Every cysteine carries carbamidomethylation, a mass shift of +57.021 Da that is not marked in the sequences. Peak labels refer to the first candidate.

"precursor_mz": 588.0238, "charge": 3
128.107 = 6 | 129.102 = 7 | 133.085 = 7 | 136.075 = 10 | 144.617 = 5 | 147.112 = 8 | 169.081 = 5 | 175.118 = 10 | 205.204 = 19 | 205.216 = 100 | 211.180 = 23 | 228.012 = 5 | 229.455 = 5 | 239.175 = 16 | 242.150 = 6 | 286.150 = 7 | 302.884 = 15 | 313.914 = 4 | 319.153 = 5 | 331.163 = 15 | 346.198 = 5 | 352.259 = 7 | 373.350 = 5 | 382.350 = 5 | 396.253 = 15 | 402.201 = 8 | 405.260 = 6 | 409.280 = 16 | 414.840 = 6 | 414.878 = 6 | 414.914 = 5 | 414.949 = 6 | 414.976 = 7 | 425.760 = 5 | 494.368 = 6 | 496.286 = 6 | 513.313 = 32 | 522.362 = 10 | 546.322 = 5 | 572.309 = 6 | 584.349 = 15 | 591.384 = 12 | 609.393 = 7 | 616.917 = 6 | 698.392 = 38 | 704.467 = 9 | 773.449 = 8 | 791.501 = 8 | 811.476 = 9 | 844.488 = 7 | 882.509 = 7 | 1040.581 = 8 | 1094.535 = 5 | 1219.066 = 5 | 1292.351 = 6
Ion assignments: [(698.39, "y6"), (513.31, "y4"), (211.18, "a2"), (409.28, "b4"), (239.18, "b2"), (584.35, "y5"), (591.38, "b6-H2O"), (522.36, "b5"), (175.12, "y1"), (704.47, "b7-H2O"), (811.48, "y7"), (1040.58, "y10"), (791.50, "b8-H2O"), (609.39, "b6"), (286.15, "y2-NH3"), (882.51, "y8"), (352.26, "b3"), (496.29, "y4-NH3"), (242.15, "internal-IQ"), (494.37, "a5")]
Possible identities:
* [Delta:H(2)C(2)]-LVLGLSLSAALNAPIQR (confidence 85%)
PTMs: an acetaldehyde adduct on the N-terminus | Calculated monoisotopic mass: 1761.0513 Da | Share of listed intensity explained: 43% | Protein match: Methylcrotonoyl-CoA carboxylase beta chain, mitochondrial (Mccc2, Q3ULD5) | Position in protein: 539-555 | Measured neutral mass: 1761.050 Da

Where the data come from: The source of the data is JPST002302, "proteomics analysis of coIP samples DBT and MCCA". The sample was taken from Mus musculus. Recorded for this sample: genotype: wild type; treatment: anti-MCCA antibody pull-down. Proteolysis was carried out with trypsin. Mass spectrometer: Q Exactive. Fragmentation method: HCD.